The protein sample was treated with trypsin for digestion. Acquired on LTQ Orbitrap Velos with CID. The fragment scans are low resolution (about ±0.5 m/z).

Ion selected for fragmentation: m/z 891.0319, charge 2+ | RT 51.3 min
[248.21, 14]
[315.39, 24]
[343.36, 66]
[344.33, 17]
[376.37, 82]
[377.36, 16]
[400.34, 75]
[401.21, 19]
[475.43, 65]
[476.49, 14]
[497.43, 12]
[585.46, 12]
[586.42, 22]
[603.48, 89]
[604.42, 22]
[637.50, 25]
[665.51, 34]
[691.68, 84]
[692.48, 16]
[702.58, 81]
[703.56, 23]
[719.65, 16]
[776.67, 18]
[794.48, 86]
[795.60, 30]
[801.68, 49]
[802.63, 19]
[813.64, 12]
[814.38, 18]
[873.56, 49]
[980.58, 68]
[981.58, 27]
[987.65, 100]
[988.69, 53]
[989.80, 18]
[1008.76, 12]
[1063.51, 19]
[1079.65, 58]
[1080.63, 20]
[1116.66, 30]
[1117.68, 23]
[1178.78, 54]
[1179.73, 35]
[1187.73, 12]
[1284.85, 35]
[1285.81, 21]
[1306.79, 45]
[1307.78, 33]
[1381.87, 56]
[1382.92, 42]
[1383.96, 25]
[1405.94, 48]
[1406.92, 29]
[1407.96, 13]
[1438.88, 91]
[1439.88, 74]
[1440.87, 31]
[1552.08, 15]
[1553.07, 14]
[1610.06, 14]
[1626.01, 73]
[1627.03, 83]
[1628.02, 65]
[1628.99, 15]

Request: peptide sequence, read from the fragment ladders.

A precursor at m/z 891.0319 with charge 2+ means a neutral mass of 1780.049 Da.

For the y series, read from the C-terminus and start from water plus a proton (19.018):
y1 376.37: +357.35 = K(+229.16)
y2 475.43: +99.06 = V
y3 603.48: +128.05 = Q
y4 702.58: +99.10 = V
y5 801.68: +99.10 = V
y ion 987.65: +185.97 = maybe W, or A + D, or E + G, or S + V; order not shown
y ion 1116.66: +129.01 = E
y ion 1187.73: +71.07 = A
y ion 1284.85: +97.12 = P
y ion 1381.87: +97.02 = P
y ion 1438.88: +57.01 = G
Last y -> MH+ (whole peptide): 342.18 = L/I with the terminal +229.16

From the N-terminus, the b series, with one proton (1.007) as its origin:
b1 343.36: +342.35 = L/I with the terminal +229.16
b2 400.34: +56.98 = G
b3 497.43: +97.09 = P
b5 665.51: +168.08 = maybe A + P; order not shown
b6 794.48: +128.97 = E
b ion 980.58: +186.10 = maybe W, or A + D, or E + G, or S + V; order not shown
b ion 1079.65: +99.07 = V
b ion 1178.78: +99.13 = V
b ion 1306.79: +128.01 = Q
b ion 1405.94: +99.15 = V
Taking water and the last b ion from MH+ leaves 357.11 = K(+229.16)

Sequence with mass gaps: [TMT6plex]-LGPPAE[186.10]VVQVK[TMT6plex]. Read L as L or I.

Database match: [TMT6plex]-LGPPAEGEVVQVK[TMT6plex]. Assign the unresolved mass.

186.10 = GE (calculated 186.064)
Its calculated mass is 1780.050 Da, and the precursor gives 1780.049.

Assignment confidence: almost certain
Fragment annotation: a1 315.39, b1 343.36, y1 376.37, y1 iso1 377.36, b2 400.34, b2 iso1 401.21, y2 475.43, y2 iso1 476.49, b3 497.43, y3-H2O 585.46, y3-NH3 586.42, y3 603.48, y3 iso1 604.42, a5 637.50, b5 665.51, y11(2+) 691.68, y4 702.58, y4 iso1 703.56, b6 794.48, b6 iso1 795.60, y5 801.68, y5 iso1 802.63, b8 980.58, b8 iso1 981.58, y7 987.65, y7 iso1 988.69, b9 1079.65, b9 iso1 1080.63, y8 1116.66, y8 iso1 1117.68, b10 1178.78, b10 iso1 1179.73, y9 1187.73, y10 1284.85, y10 iso1 1285.81, b11 1306.79, b11 iso1 1307.78, y11 1381.87, y11 iso1 1382.92, b12 1405.94, b12 iso1 1406.92, y12 1438.88, y12 iso1 1439.88